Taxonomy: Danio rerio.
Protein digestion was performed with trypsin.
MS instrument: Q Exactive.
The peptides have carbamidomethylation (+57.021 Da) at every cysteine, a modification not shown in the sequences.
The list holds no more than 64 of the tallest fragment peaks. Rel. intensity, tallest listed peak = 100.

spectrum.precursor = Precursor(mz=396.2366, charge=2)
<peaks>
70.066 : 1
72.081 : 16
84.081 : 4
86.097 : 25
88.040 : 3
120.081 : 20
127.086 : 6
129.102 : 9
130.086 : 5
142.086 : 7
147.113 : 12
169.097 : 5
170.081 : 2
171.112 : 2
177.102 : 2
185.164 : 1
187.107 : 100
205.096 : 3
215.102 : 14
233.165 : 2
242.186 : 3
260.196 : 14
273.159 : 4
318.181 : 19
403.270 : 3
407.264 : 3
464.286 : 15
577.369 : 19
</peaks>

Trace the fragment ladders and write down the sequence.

The precursor at m/z 396.2366, charge 2+, has a neutral mass of 790.459 Da.

y ladder (C-terminus first), start = water + proton (19.018):
y1 147.113: +128.095 = K
y2 260.196: +113.083 = L/I
y3 407.264: +147.068 = F
y4 464.286: +57.022 = G
y5 577.369: +113.083 = L/I
Last y ion to MH+: 214.10 = possibly D + V

The steps fix [214.10]LGFLK, where a mass stands for residues that they leave open. I and L are not distinguished.

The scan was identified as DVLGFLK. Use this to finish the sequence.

Gap 214.10 -> DV (214.095)
Whole peptide: calculated 790.459 Da, measured 790.459.

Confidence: 99%
Explained peaks: 147.113 y1; 260.196 y2; 407.264 y3; 464.286 y4; 577.369 y5; 215.102 b2; 129.102 y1-H2O; 130.086 y1-NH3; 242.186 y2-H2O; 88.040 a1; 187.107 a2; 171.112 int. LG; 177.102 int. GF-CO; 205.096 int. GF; 318.181 int. LGF; 72.081 Imm-V; 84.081 Imm-K-NH3; 86.097 Imm-L/I; 120.081 Imm-F